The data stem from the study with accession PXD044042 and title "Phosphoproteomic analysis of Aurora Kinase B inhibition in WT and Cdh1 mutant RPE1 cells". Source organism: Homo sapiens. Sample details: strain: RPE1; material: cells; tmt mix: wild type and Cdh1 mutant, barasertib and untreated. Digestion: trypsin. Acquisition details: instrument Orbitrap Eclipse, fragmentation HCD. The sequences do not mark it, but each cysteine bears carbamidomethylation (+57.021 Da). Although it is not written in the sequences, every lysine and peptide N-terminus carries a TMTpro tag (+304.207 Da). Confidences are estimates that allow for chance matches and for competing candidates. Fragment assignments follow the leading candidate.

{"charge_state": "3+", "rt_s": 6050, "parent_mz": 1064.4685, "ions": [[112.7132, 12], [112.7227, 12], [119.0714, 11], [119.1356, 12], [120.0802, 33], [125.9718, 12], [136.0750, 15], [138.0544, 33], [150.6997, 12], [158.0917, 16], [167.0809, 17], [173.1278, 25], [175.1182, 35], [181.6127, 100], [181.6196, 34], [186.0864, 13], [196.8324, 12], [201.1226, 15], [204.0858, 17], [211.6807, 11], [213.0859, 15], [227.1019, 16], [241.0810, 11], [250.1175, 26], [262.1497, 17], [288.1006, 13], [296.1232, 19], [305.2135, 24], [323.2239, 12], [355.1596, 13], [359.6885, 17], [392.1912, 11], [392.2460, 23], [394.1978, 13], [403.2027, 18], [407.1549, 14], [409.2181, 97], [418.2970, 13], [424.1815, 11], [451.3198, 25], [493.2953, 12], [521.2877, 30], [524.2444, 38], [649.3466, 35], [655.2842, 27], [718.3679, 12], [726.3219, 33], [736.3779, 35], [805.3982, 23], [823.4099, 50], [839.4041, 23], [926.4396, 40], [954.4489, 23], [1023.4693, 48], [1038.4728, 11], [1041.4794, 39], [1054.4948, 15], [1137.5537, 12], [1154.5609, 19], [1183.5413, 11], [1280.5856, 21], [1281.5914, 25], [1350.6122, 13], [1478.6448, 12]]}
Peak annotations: 175.1182 = y1 +R; 262.1497 = y2 +S; 409.2181 = y3 +F; 524.2444 = y4 +D; 655.2842 = y5 +M; 726.3219 = y6 +A; 839.4041 = y7 +L; 926.4396 = y8 +S; 1054.4948 = y9 +Q; 1183.5413 = y10 +E; 1280.5856 = y11 +P; 392.2460 = b1 +S; 521.2877 = b2 +E; 649.3466 = b3 +Q; 736.3779 = b4 +S; 823.4099 = b5 +S; 954.4489 = b6 +M; 1041.4794 = b7 +S; 1154.5609 = b8 +I; 158.0917 = y1-NH3; 392.1912 = y3-NH3; 1478.6448 = y13-H3PO4; 718.3679 = b4-H2O; 805.3982 = b5-H2O; 1023.4693 = b7-H2O; 493.2953 = a2; 173.1278 = internal SI-CO; 186.0864 = internal GQ; 201.1226 = internal SI; 227.1019 = internal PE; 355.1596 = internal PEQ; 403.2027 = internal SLAM; 120.0802 = imm. F; 305.2135 = tag ion; 1281.5914 = y11 iso1
Possible peptides: {"SEQSSMSIEFGQES(+79.97)PEQSLAMDFSR": "99%"}
Modified residues: phosphorylation on S14; Molecular formula: C124[13C]7H205N32[15N]2O52PS2; Precursor mass error: +1.3 ppm; Matched intensity: 63%; Taxon: Homo sapiens; Precursor neutral mass: 3190.384 Da; Residues whose order the peaks leave open: E9-S14